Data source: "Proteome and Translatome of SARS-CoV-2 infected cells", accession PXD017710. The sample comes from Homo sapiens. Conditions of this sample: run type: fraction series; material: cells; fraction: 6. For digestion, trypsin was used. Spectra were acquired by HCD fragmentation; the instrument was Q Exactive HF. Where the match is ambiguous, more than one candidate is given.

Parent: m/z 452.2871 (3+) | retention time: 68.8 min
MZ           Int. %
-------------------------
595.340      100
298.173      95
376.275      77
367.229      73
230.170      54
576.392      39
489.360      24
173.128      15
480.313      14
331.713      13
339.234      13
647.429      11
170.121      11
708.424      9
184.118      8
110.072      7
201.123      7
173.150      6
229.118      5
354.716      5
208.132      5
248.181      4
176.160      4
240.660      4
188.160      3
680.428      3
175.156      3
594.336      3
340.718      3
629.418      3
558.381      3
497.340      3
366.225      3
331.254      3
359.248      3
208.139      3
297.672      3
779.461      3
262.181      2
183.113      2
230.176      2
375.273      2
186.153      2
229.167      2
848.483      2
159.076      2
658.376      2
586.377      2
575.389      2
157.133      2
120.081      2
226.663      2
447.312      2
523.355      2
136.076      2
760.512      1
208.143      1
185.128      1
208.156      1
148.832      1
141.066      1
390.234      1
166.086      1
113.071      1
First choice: (tmt)-HLDLASLK(tmt)
Confidence: very high, 99%
Modifications: a TMT 6/10/11-plex tag on the N-terminus and a TMT 6/10/11-plex tag on K8; Matched intensity: 85%; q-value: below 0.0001; Protein match: Retinol dehydrogenase 13 (RDH13, Q8NBN7); Position in protein: 95-102; Observed mass: 1353.839 Da; Residues whose order the peaks leave open: none
Identified fragments:
- 110.072: Imm-H
- 141.066: internal AS-H2O
- 157.133: internal LA-CO
- 159.076: internal AS
- 173.128: internal SL-CO
- 183.113: internal SL-H2O
- 184.118: b1 2+
- 185.128: internal LA
- 201.123: internal SL
- 229.118: internal LD
- 230.170: tag ion
- 240.660: b2 2+
- 298.173: b3 2+
- 339.234: a1
- 354.716: b4 2+
- 359.248: y1-NH3
- 367.229: b1
- 376.275: y1
- 390.234: b5 2+
- 480.313: b2
- 489.360: y2
- 558.381: y3-H2O
- 576.392: y3
- 595.340: b3
- 629.418: y4-H2O
- 647.429: y4
- 680.428: a4
- 708.424: b4
- 760.512: y5
- 779.461: b5
- 848.483: b6-H2O